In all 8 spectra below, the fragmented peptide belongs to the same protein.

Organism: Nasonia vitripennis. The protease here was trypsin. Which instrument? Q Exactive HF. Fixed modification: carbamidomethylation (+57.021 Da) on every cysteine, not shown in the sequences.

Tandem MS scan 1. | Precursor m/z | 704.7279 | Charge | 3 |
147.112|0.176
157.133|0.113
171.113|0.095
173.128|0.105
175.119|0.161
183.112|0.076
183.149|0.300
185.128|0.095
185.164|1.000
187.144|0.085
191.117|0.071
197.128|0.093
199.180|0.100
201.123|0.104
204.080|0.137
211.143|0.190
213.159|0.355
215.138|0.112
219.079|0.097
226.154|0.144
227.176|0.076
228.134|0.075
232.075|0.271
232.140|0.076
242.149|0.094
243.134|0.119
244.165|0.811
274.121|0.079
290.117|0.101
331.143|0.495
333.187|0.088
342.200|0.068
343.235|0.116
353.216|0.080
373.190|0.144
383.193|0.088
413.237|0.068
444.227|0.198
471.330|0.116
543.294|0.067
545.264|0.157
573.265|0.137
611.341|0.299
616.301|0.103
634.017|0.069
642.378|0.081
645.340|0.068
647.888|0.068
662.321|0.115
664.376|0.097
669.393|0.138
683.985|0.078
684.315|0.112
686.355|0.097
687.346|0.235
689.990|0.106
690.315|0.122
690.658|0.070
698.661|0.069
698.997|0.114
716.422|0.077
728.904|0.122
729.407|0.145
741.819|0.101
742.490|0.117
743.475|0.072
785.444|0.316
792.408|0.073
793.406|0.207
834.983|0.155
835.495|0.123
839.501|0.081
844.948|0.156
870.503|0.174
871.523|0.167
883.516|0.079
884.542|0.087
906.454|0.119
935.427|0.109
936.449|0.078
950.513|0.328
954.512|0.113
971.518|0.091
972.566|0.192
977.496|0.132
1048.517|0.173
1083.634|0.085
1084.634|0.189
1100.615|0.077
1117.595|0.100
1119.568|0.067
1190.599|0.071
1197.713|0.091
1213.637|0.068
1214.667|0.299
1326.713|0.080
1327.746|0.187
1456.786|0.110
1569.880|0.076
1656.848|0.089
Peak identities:
147.112 y1+
244.165 y2+
343.235 y3+
471.330 y4+
742.490 y7+
871.523 y8+
972.566 y9+
1100.615 y10+
1214.667 y11+
1327.746 y12+
664.376 y12++
1456.786 y13+
728.904 y13++
1569.880 y14+
785.444 y14++
834.983 y15++
870.503 y16++
950.513 y17++
213.159 b2+
373.190 b3+
444.227 b4+
543.294 b5+
226.154 y2-H2O+
185.164 a2+
331.143 internal-CAV
342.200 internal-VLE
413.237 internal-AVLE
729.407 y13++ isotope
Hits: {"VICAVLEINQTETGIKVPK": "firm, 99%"}

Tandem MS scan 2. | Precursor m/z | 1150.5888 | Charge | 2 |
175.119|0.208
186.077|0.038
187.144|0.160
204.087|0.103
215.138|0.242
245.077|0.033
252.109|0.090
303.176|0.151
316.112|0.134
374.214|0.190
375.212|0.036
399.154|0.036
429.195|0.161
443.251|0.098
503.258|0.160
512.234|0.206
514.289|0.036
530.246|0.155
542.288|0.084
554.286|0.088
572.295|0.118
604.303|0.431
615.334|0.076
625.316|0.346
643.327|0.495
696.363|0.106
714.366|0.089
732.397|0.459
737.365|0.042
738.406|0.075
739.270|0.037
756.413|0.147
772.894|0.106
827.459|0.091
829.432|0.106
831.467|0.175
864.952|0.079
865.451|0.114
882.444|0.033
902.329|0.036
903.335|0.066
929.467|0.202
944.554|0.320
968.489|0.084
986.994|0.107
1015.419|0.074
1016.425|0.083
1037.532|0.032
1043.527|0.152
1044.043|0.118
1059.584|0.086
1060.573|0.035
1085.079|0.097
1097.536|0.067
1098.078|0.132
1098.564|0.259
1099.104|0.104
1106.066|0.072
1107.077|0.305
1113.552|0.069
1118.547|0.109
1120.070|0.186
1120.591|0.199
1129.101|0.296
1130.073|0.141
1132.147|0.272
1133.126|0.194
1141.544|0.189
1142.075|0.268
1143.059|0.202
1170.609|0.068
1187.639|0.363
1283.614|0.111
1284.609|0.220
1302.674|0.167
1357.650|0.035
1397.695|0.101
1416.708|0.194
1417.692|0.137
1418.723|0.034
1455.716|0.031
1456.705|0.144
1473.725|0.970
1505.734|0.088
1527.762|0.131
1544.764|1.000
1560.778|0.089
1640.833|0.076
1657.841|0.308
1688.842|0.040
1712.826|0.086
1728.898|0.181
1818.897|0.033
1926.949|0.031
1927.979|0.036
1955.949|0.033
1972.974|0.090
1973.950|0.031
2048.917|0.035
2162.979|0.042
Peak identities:
175.119 y1+
303.176 y2+
374.214 y3+
503.258 y4+
604.303 y5+
732.397 y6+
831.467 y7+
944.554 y8+
1059.584 y9+
1187.639 y10+
1302.674 y11+
1416.708 y12+
1473.725 y13+
737.365 y13++
1544.764 y14+
772.894 y14++
1657.841 y15+
829.432 y15++
1728.898 y16+
864.952 y16++
929.467 y17++
1972.974 y18+
986.994 y18++
1043.527 y19++
215.138 b2+
443.251 b4+
572.295 b5+
643.327 b6+
756.413 b7+
827.459 b8+
1113.552 b11+
1926.949 b18+
1170.609 y10-NH3+
1455.716 y13-H2O+
1456.705 y13-NH3+
1527.762 y14-NH3+
1640.833 y15-NH3+
1955.949 y18-NH3+
554.286 b5-H2O+
625.316 b6-H2O+
738.406 b7-H2O+
187.144 a2+
615.334 a6+
1142.075 precursor-NH3++
245.077 internal-DE
316.112 internal-DEA
429.195 internal-IDEA
865.451 y16++ isotope
Hits: {"TLIDEAIAGNDQDLVKTEAQR": "firm, 99%"}

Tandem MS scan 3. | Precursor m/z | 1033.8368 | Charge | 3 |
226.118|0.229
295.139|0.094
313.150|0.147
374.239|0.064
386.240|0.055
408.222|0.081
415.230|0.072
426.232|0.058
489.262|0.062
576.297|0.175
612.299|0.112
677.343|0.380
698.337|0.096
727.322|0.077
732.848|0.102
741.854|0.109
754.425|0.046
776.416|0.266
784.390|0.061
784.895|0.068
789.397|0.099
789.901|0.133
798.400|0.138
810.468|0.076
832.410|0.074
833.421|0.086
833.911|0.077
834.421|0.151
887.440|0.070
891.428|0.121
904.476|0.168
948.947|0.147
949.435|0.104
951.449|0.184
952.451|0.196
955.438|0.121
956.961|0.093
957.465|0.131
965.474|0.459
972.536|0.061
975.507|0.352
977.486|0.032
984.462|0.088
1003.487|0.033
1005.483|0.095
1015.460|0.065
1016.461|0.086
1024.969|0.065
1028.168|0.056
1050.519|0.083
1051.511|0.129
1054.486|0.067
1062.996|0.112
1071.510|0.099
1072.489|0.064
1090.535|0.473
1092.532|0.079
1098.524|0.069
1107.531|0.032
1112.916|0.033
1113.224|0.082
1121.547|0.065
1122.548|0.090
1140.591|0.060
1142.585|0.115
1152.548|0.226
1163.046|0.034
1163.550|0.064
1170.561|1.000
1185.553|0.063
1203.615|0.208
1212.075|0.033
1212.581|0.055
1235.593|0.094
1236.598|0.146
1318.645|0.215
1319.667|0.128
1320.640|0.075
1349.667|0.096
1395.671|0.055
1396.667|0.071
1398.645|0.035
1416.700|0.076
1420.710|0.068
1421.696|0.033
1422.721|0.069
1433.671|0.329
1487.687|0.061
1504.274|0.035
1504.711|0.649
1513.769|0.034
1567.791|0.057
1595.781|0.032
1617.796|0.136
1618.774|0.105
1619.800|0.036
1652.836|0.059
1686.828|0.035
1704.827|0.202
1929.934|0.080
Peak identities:
374.239 y3+
489.262 y4+
576.297 y5+
677.343 y6+
776.416 y7+
904.476 y8+
975.507 y9+
1090.535 y10+
1203.615 y11+
1318.645 y12+
1433.671 y13+
1504.711 y14+
1617.796 y15+
1704.827 y16+
1929.934 y18+
965.474 y18++
386.240 b3+
984.462 b9+
1170.561 b11+
1395.671 b13+
698.337 b13++
741.854 b14++
1595.781 b15+
798.400 b15++
833.911 b16++
891.428 b17++
948.947 b18++
1005.483 b19++
1062.996 b20++
1098.524 b21++
1212.075 b23++
887.440 y8-NH3+
1487.687 y14-NH3+
1686.828 y16-H2O+
956.961 y18-NH3++
1107.531 y21-NH3++
1152.548 b11-H2O+
732.848 b14-H2O++
789.397 b15-H2O++
1567.791 a15+
1028.168 precursor-NH3+++
226.118 internal-PQ
295.139 internal-PQS-H2O
313.150 internal-PQS
426.232 internal-PQSI
612.299 internal-PQSIAD
789.901 b15-H2O++ isotope
957.465 y18-NH3++ isotope
1212.581 b23++ isotope
1396.667 b13+ isotope
Hits: {"KKEPVGDDDSVPQSIADDLDAQVTSDNLK": "firm, 99%"}

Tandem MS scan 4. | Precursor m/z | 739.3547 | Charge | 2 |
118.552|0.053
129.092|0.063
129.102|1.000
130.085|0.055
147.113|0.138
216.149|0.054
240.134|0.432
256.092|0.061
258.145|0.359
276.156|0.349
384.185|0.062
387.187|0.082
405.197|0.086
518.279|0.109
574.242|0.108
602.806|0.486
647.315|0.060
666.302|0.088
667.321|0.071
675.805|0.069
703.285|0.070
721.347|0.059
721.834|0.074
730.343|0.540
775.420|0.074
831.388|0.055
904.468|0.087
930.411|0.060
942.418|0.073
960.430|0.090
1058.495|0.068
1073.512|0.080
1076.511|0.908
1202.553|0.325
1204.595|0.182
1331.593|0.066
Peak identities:
147.113 y1+
276.156 y2+
405.197 y3+
518.279 y4+
647.315 y5+
775.420 y6+
904.468 y7+
1076.511 y9+
1204.595 y10+
602.806 y10++
667.321 y11++
574.242 b6+
703.285 b7+
831.388 b8+
960.430 b9+
1073.512 b10+
1202.553 b11+
1331.593 b12+
666.302 b12++
129.102 y1-H2O+
130.085 y1-NH3+
258.145 y2-H2O+
387.187 y3-H2O+
1058.495 y9-H2O+
256.092 b3-H2O+
384.185 b4-H2O+
942.418 b9-H2O+
730.343 precursor-H2O++
Hits: {"GSEKGDEKELEEK": "firm, 99%"}

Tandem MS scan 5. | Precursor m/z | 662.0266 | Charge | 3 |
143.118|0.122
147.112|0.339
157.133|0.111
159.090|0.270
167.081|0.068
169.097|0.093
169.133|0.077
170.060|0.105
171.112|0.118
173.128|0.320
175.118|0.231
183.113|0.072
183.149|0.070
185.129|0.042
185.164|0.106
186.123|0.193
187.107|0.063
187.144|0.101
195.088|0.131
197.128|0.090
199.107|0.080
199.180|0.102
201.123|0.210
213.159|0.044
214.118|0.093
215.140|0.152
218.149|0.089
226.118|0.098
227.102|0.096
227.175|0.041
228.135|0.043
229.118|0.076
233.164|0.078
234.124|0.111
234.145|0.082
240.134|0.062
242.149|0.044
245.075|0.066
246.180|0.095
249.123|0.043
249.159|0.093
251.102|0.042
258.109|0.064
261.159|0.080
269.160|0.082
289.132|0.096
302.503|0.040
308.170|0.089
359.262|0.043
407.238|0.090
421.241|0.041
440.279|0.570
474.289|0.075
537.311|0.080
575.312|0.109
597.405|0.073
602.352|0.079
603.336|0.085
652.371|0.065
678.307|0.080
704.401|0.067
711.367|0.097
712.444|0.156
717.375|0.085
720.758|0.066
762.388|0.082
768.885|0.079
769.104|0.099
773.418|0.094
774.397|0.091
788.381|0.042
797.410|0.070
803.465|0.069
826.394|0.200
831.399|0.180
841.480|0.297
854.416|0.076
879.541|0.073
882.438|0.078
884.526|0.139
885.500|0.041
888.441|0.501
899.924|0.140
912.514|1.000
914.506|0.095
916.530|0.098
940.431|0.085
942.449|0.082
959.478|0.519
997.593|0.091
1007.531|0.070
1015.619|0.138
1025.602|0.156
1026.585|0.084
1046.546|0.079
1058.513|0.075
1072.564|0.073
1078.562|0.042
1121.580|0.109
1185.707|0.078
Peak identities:
147.112 y1+
246.180 y2+
359.262 y3+
474.289 y4+
602.352 y5+
717.375 y6+
888.441 y8+
959.478 y9+
1072.564 y10+
186.123 b3++
597.405 b5+
712.444 b6+
841.480 b7+
421.241 b7++
912.514 b8+
1025.602 b9+
942.449 y9-NH3+
242.149 internal-IAG
Hits: {"IRTLIDEAIAGNDQDLVK": "firm, 98%"}

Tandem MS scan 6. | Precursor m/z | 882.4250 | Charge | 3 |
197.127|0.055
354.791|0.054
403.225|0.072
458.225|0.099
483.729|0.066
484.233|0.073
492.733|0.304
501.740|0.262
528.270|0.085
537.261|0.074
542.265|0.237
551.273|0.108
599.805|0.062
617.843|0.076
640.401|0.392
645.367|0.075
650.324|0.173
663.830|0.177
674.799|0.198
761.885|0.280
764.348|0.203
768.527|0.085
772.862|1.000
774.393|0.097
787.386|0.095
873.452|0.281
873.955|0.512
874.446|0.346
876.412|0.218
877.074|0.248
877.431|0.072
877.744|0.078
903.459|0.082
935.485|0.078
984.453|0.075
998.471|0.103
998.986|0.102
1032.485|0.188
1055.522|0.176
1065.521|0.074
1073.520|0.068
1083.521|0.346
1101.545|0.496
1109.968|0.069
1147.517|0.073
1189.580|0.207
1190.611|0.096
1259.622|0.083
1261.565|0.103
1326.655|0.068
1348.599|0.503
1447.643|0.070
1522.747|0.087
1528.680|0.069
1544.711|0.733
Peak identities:
403.225 y3+
645.367 y5+
903.459 y7+
1032.485 y8+
1147.517 y9+
1261.565 y10+
1348.599 y11+
674.799 y11++
1447.643 y12+
1544.711 y13+
772.862 y13++
998.471 y17++
650.324 b6+
787.386 b7+
458.225 b8++
501.740 b9++
1101.545 b10+
551.273 b10++
599.805 b11++
764.348 y13-NH3++
984.453 b9-H2O+
492.733 b9-H2O++
1083.521 b10-H2O+
542.265 b10-H2O++
876.412 precursor-H2O+++
197.127 internal-VP
Hits: {"EVGNHLHQSVPVSNDEEENKVER": "firm, 99%"}

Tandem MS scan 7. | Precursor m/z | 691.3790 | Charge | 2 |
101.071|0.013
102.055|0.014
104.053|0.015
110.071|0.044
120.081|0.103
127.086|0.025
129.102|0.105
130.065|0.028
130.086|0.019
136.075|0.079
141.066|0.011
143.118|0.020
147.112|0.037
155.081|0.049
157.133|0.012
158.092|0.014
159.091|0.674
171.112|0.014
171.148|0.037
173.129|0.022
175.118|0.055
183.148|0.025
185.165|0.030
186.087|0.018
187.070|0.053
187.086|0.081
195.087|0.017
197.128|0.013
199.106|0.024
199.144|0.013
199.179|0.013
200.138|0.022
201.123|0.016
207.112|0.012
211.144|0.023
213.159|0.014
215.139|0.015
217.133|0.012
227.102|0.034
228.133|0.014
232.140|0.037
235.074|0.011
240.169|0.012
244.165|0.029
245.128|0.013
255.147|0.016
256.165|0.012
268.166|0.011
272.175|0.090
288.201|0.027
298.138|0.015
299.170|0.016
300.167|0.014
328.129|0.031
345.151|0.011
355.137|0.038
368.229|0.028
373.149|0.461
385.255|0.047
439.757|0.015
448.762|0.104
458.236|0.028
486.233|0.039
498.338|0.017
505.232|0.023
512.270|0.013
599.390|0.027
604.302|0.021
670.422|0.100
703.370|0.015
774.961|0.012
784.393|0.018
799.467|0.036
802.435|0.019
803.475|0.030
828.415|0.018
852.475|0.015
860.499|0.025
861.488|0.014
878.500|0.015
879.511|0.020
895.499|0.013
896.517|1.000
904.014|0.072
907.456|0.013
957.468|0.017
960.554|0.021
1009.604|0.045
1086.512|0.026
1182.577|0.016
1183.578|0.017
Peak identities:
175.118 y1+
288.201 y2+
385.255 y3+
498.338 y4+
599.390 y5+
670.422 y6+
799.467 y7+
896.517 y8+
448.762 y8++
1009.604 y9+
187.070 b2+
373.149 b3+
486.233 b4+
158.092 y1-NH3+
368.229 y3-NH3+
878.500 y8-H2O+
439.757 y8-H2O++
355.137 b3-H2O+
345.151 a3+
458.236 a4+
183.148 internal-IP-CO
197.128 internal-TL-H2O
199.106 internal-PE-CO
211.144 internal-IP
215.139 internal-TL
227.102 internal-PE
272.175 internal-WI-CO
298.138 internal-PEA
300.167 internal-WI
512.270 internal-PEATL
102.055 imm. E
159.091 imm. W
Hits: {"GEWIPEATLPIR": "firm, 99%"}

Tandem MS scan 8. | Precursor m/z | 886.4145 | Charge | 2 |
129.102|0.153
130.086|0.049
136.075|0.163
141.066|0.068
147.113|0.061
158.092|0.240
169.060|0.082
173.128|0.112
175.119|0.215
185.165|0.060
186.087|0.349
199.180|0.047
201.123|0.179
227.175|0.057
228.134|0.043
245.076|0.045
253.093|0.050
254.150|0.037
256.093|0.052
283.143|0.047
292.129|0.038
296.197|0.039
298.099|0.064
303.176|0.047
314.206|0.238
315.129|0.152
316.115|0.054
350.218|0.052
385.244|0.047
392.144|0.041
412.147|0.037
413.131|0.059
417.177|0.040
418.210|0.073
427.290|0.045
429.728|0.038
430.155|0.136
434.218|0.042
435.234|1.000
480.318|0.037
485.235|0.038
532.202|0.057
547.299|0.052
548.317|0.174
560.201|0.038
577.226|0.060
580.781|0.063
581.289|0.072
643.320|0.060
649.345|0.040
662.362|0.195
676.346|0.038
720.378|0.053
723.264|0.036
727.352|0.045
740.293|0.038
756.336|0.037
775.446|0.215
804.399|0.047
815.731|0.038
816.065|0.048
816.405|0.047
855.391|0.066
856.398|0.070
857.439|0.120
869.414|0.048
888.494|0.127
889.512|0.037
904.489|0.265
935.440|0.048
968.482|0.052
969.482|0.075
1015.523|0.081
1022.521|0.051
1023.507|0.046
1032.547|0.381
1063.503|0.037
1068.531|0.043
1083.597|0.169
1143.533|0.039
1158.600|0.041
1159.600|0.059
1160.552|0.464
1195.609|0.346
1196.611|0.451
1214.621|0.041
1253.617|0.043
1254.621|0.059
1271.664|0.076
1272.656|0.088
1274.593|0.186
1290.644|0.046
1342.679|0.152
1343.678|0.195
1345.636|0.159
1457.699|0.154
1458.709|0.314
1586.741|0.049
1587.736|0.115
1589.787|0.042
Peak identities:
175.119 y1+
435.234 y3+
548.317 y4+
662.362 y5+
775.446 y6+
904.489 y7+
1032.547 y8+
1195.609 y9+
1342.679 y10+
1457.699 y11+
1586.741 y12+
186.087 b2+
315.129 b3+
430.155 b4+
577.226 b5+
740.293 b6+
418.210 y3-NH3+
1015.523 y8-NH3+
169.060 b2-NH3+
298.099 b3-NH3+
412.147 b4-H2O+
413.131 b4-NH3+
560.201 b5-NH3+
723.264 b6-NH3+
158.092 a2+
228.134 internal-LN
245.076 internal-ED
292.129 internal-YQ
316.115 internal-AED
392.144 internal-EDF
485.235 internal-QELN
136.075 imm. Y
1196.611 y9+ isotope
1343.678 y10+ isotope
Hits: {"NAEDFYQELNIPYR": "firm, 99%"}

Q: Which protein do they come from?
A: serine--tRNA ligase (100114394, A0A7M7G4X7).

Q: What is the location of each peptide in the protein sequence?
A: KKEPVGDDDSVPQSIADDLDAQVTSDNLK (70-98), IRTLIDEAIAGNDQDLVK (108-125), TLIDEAIAGNDQDLVKTEAQR (110-130), EVGNHLHQSVPVSNDEEENKVER (136-158), GSEKGDEKELEEK (255-267), GEWIPEATLPIR (283-294), NAEDFYQELNIPYR (348-361), VICAVLEINQTETGIKVPK (437-455).

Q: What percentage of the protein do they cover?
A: 133 of 494 amino acid residues (27%).